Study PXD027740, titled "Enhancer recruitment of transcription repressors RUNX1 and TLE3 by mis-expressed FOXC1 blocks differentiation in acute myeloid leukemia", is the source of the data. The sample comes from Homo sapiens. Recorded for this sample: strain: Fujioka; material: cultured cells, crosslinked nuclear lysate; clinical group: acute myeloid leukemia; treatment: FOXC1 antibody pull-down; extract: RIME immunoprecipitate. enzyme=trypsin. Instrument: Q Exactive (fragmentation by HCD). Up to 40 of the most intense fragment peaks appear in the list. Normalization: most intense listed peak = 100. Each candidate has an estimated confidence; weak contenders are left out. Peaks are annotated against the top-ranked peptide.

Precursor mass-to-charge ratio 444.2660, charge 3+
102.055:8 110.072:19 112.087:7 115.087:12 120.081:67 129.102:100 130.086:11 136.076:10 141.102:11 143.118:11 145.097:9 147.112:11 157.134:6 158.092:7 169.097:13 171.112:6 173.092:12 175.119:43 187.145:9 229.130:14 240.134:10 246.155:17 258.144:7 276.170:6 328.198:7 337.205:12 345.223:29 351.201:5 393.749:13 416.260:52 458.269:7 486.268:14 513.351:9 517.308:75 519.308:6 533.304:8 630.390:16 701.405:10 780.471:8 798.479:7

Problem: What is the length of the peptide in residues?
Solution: The peptide is 12 residues long.

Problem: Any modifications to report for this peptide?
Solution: No, nothing to report.

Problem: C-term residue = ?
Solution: R = arginine.

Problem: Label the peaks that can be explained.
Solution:
imm. E: 102.055
imm. R-NH3: 112.087
imm. F: 120.081
internal-PA-CO: 141.102
internal-AV-CO: 143.118
internal-TA-CO: 145.097
y1-NH3: 158.092
internal-PA: 169.097
internal-AV: 171.112
internal-TA: 173.092
y1: 175.119
y2-NH3: 229.130
internal-KE-H2O: 240.134
y2: 246.155
internal-KE: 258.144
b2: 276.170
y3-NH3: 328.198
y3: 345.223
b6^2+: 351.201
y4: 416.260
b8^2+: 458.269
y5: 517.308
y10-H2O^2+: 519.308
b4: 533.304
y6: 630.390
b6: 701.405
y8-H2O: 780.471
y8: 798.479

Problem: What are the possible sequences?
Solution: FKKEPALTAVAR
Posterior probability: 0.98
Not ruled out: -

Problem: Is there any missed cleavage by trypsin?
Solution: Count: 2. Location: after K2 and K3.

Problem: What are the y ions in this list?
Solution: y1, y2, y3, y4, y5, y6 and y8.

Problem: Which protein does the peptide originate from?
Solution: Isoform 2 of Interferon regulatory factor 2-binding protein 2 (IRF2BP2, Q7Z5L9-2), residues 325 to 336.